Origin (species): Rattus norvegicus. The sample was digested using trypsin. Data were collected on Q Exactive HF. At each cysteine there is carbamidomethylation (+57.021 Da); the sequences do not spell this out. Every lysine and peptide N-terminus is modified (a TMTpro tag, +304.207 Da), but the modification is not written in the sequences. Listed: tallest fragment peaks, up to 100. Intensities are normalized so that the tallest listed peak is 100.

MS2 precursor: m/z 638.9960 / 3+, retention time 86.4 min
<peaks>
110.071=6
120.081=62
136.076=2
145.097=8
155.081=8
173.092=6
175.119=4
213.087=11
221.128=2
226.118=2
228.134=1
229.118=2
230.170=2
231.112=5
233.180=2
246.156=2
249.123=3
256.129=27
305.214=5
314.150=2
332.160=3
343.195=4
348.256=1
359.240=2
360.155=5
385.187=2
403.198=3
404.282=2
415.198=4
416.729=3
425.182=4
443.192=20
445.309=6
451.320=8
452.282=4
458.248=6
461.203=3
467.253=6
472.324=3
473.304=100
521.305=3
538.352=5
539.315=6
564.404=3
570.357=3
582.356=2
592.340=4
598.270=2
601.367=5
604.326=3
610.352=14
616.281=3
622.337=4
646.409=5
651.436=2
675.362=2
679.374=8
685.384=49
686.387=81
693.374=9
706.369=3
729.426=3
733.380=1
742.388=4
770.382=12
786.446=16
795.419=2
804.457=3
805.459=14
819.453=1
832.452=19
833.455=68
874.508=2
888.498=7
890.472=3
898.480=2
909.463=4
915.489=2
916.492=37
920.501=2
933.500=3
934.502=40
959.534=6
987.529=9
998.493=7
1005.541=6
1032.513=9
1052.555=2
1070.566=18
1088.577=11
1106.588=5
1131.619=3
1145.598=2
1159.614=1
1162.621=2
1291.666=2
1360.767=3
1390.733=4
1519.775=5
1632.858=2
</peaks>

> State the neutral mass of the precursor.
1913.966 Da = 3 × (m/z − 1.00728).

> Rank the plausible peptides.
FSACIDMGQELLAR
Estimated confidence: confident
Alternatives: -

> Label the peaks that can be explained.
imm(F): 120.081
y1: 175.119
y2: 246.156
whole tag: 305.214
y3: 359.240
b1: 452.282
y4: 472.324
b2-H2O: 521.305
b2: 539.315
a3: 582.356
b3-H2O: 592.340
y5: 601.367
b3: 610.352
y6: 729.426
a4: 742.388
b4: 770.382
y7: 786.446
b6: 998.493
y9: 1032.513
y10: 1145.598

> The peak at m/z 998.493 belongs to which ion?
m/z 998.493: b6, the first 6 residues (FSACID), charge 1+.

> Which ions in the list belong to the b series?
b1, b2, b3, b4 and b6.